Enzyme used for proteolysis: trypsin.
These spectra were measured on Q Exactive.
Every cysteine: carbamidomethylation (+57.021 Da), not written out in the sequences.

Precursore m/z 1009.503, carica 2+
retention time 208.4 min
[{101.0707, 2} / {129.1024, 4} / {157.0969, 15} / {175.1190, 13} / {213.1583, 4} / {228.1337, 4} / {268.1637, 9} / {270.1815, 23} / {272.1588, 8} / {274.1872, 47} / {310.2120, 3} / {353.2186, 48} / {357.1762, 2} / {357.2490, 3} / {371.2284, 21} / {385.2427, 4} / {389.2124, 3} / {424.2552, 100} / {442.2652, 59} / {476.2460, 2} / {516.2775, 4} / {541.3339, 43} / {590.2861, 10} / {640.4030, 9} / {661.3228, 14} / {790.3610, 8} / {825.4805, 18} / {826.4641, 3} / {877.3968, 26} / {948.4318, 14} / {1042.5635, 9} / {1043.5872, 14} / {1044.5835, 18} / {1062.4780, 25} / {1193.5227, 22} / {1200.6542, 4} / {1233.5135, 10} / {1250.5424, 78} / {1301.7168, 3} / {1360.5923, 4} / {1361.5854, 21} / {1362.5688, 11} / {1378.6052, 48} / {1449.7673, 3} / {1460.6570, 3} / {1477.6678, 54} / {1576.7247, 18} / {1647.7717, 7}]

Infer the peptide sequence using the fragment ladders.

Precursor at m/z 1009.503 and 2+, hence neutral mass 2016.991 Da.

y series | from C-terminus | start H2O + H+ (19.018):
y1 175.1190: +156.1012 = R
y2 274.1872: +99.0682 = V
y3 389.2124: +115.0252 = D
y? 661.3228: +272.1104 = a gap, left open
y? 790.3610: +129.0382 = E
y? 1193.5227: +403.1617 = a gap, left open
y? 1250.5424: +57.0197 = G
y? 1378.6052: +128.0628 = Q
y? 1477.6678: +99.0626 = V
y? 1576.7247: +99.0569 = V
y? 1647.7717: +71.0470 = A
The last y ion falls 370.23 short of MH+, which corresponds to a gap, left open

b series | from N-terminus | start H+ (1.007):
b? 157.0969: +156.0896 = a gap (could be R, or G + V, in either order)
b? 270.1815: +113.0846 = L/I
b? 371.2284: +101.0469 = T
b? 442.2652: +71.0368 = A
b? 541.3339: +99.0687 = V
b? 640.4030: +99.0691 = V
b? 825.4805: +185.0775 = a gap (could be A + N, or G + Q, in either order)

Partial sequence: <gap 156.0896>LTAVVQG<gap 403.1617>E<gap 272.1104>DVR. Any L could be I.

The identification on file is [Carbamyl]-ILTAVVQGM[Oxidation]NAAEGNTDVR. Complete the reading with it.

[Carbamyl]-I weighs 156.090, for the gap of 156.0896.
M[Oxidation]NAA weighs 403.153, for the gap of 403.1617.
GNT weighs 272.112, for the gap of 272.1104.
Calculated mass 2016.990 Da; observed 2016.991 Da.

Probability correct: 90%
Ions assigned: 101.0707 Q immonium | 129.1024 a1 | 157.0969 b1 | 175.1190 y1 | 228.1337 int. VQ | 270.1815 b2 | 272.1588 int. TAV | 274.1872 y2 | 353.2186 b3-H2O | 371.2284 b3 | 385.2427 int. LTAV | 389.2124 y3 | 424.2552 b4-H2O | 442.2652 b4 | 541.3339 b5 | 640.4030 b6 | 661.3228 y6 | 790.3610 y7 | 825.4805 b8 | 1193.5227 y11 | 1233.5135 y12-NH3 | 1250.5424 y12 | 1360.5923 y13-H2O | 1361.5854 y13-NH3 | 1378.6052 y13 | 1477.6678 y14 | 1576.7247 y15 | 1647.7717 y16